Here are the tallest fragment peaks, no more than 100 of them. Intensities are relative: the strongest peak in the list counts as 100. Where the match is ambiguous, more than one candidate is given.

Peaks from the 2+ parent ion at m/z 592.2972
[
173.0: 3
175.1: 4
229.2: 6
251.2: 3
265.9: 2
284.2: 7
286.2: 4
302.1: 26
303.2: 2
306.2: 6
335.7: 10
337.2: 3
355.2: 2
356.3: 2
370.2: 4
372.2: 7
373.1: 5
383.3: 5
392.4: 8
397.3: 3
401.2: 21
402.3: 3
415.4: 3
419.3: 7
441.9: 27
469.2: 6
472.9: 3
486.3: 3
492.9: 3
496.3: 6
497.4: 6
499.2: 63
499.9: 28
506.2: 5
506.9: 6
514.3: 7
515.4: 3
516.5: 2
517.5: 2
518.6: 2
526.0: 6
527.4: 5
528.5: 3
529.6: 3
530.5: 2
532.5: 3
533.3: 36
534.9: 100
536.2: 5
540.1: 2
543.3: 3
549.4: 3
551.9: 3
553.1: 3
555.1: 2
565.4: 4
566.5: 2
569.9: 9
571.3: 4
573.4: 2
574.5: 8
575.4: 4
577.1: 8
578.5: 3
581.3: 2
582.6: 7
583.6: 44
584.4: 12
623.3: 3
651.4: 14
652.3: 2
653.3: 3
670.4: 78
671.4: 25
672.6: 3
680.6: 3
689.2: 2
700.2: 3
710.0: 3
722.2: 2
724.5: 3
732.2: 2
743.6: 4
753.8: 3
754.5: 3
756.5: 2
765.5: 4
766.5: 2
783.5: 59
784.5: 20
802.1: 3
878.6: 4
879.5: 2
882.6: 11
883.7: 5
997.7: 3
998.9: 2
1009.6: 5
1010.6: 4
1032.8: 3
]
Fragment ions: 175.1 (y_1 +R) | 306.2 (y_2 +M) | 419.3 (y_3 +L) | 533.3 (y_4 +N) | 670.4 (y_5 +H) | 335.7 (y_5^2) | 783.5 (y_6 +L) | 392.4 (y_6^2) | 882.6 (y_7 +V) | 441.9 (y_7^2) | 534.9 (y_9^2 +GE) | 302.1 (b_3 +DGE) | 401.2 (b_4 +V) | 514.3 (b_5 +L) | 651.4 (b_6 +H) | 765.5 (b_7 +N) | 878.6 (b_8 +L) | 1009.6 (b_9 +M) | 284.2 (b_3-H2O) | 496.3 (b_5-H2O) | 583.6 (precursor-H2O^2) | 671.4 (y_5 13C) | 784.5 (y_6 13C) | 879.5 (b_8 13C) | 883.7 (y_7 13C) | 1010.6 (b_9 13C)
Sequences that fit:
  DGEVLHNLMR (confidence 0.99)
Calculated monoisotopic mass: 1182.5815 Da; Precursor mass error: -1.4 ppm; Explained intensity: 60%; From protein: Uncharacterized protein (Tb09.160.4750, Q38ET1); Location: 267-276; Precursor neutral mass: 1182.580 Da

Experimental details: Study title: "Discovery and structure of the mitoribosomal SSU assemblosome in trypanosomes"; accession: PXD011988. Taxon: Trypanosoma brucei brucei TREU927. Conditions of this sample: strain: TREU927; material: affinity-purified mitoribosomal small subunit assembly intermediate. The peptides come from proteins digested with trypsin. Data acquired on LTQ Orbitrap Elite. Fragment tolerance: 0.5 m/z.